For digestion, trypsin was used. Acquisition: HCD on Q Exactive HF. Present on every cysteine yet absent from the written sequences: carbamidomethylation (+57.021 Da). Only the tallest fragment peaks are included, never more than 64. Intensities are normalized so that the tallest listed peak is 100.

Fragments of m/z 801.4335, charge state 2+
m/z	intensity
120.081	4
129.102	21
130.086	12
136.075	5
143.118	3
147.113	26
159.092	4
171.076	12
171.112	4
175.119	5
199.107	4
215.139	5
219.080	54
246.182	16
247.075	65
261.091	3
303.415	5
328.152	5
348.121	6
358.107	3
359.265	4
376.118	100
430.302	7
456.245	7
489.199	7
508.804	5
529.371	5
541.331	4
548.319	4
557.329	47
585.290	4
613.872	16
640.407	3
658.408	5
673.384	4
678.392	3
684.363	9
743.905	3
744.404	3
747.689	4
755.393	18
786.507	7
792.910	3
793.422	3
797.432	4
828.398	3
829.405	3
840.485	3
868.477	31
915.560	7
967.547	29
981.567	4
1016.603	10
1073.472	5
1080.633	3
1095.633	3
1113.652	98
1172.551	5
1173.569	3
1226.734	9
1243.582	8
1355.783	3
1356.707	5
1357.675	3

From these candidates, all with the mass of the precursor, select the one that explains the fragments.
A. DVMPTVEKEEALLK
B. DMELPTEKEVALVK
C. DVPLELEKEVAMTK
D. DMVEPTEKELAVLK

DMELPTEKEVALVK, labeled B.

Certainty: 99%
Peak annotations: {"129.102": "y1-H2O", "130.086": "y1-NH3", "143.118": "VA-CO internal", "147.113": "y1", "171.112": "VA internal", "199.107": "PT internal", "219.080": "a2", "246.182": "y2", "247.075": "b2", "261.091": "ME internal", "328.152": "PTE internal", "348.121": "a3", "358.107": "b3-H2O", "359.265": "y3", "376.118": "b3", "430.302": "y4", "456.245": "PTEK internal", "489.199": "b4", "508.804": "y9++", "529.371": "y5", "548.319": "y10-H2O++", "557.329": "y10++", "585.290": "PTEKE internal", "613.872": "y11++", "640.407": "y6-H2O", "658.408": "y6", "678.392": "y12++", "743.905": "y13++", "744.404": "y13++ isotope", "786.507": "y7", "792.910": "parent-NH3++", "915.560": "y8", "1016.603": "y9", "1073.472": "b9", "1095.633": "y10-H2O", "1113.652": "y10", "1172.551": "b10", "1226.734": "y11", "1243.582": "b11", "1355.783": "y12"}